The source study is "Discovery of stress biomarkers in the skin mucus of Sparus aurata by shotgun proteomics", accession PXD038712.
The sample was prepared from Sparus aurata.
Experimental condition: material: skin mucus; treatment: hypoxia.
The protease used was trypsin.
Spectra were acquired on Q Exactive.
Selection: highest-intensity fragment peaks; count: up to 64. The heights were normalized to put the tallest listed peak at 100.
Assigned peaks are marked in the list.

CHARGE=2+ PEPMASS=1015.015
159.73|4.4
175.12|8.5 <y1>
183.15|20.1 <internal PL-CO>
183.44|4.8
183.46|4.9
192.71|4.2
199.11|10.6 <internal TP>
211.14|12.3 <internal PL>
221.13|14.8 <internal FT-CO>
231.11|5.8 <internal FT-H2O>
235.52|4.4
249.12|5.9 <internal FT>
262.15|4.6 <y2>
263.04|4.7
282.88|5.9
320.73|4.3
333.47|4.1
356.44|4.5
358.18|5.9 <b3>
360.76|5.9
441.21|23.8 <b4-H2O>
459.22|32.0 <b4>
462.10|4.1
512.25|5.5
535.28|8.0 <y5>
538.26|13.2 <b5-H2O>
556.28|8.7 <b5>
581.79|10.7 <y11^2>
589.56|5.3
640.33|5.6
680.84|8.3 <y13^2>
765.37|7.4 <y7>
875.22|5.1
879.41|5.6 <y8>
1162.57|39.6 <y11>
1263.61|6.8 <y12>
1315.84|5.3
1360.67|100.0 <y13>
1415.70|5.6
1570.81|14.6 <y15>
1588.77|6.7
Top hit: [-17.0265]-QVFTPLPTPSVNTESSVSR
Confidence in the match: firm, 99%
Close rivals: none found
PTMs: cyclisation to pyroglutamate on the N-terminus
Formula: C89H141N23O31
Calculated mass: 2028.0164 Da
Protein: Desmoglein-2-like (LOC115592030, A0A671UTJ2)
Organism: Sparus aurata
Observed mass: 2028.015 Da